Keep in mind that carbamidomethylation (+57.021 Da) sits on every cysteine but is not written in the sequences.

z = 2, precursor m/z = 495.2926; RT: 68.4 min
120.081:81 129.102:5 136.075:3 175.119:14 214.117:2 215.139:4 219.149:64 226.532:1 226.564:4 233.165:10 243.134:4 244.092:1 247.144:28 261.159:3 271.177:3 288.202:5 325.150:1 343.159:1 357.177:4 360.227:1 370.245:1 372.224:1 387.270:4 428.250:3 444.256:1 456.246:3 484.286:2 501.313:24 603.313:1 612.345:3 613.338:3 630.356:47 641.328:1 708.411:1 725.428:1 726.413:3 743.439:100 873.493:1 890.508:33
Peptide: FVLNELVR
P(correct): 0.70
Competing matches: FVLENLVR, 0.15; FVLNEVLR, 0.05
Measured neutral mass: 988.571 Da
Peak identities under the best match: y1+ at 175.119, y3+ at 387.270, y5+ at 630.356, y6+ at 743.439, y6++ at 372.224, b2+ at 247.144, b3+ at 360.227, b5+ at 603.313, y3-NH3+ at 370.245, y5-H2O+ at 612.345, y6-H2O+ at 725.428, y6-NH3+ at 726.413, a2+ at 219.149, internal EL-CO at 215.139, internal EL at 243.134, internal NE at 244.092, internal LNE at 357.177, internal VLNE at 456.246, imm(F) at 120.081

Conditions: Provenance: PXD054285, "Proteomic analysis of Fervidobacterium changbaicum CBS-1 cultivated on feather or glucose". This sample is of Fervidobacterium changbaicum origin. Conditions of this sample: strain: CBS-1; genome: CP026721. Digestion of the proteins employed trypsin. Spectra were acquired on Orbitrap Exploris 480.